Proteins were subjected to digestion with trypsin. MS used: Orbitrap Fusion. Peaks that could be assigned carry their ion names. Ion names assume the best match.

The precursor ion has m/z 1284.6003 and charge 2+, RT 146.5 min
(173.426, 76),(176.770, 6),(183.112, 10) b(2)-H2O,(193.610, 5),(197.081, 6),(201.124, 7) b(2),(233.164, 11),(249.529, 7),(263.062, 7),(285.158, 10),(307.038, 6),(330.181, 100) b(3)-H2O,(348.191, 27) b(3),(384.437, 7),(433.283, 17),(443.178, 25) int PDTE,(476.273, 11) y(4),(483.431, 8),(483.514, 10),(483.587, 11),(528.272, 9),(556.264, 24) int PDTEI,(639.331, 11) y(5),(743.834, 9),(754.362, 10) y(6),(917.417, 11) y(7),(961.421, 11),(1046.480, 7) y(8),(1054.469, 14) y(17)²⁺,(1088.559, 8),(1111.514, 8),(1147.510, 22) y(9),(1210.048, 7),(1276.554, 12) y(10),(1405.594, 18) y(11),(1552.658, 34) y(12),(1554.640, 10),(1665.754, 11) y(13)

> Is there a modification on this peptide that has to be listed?
Negative.

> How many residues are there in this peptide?
Residues: 21.

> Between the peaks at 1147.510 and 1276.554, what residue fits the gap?
They sit 129.044 apart, and that matches glutamate (E) (residue mass 129.043).

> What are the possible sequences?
{"VTFLPDTEIFEETEYDYDTLK": "high"}

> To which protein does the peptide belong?
DNA gyrase subunit B (gyrB, A0A3E2V1N9, Enterocloster citroniae), residues 168 to 188.

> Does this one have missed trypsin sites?
No, none.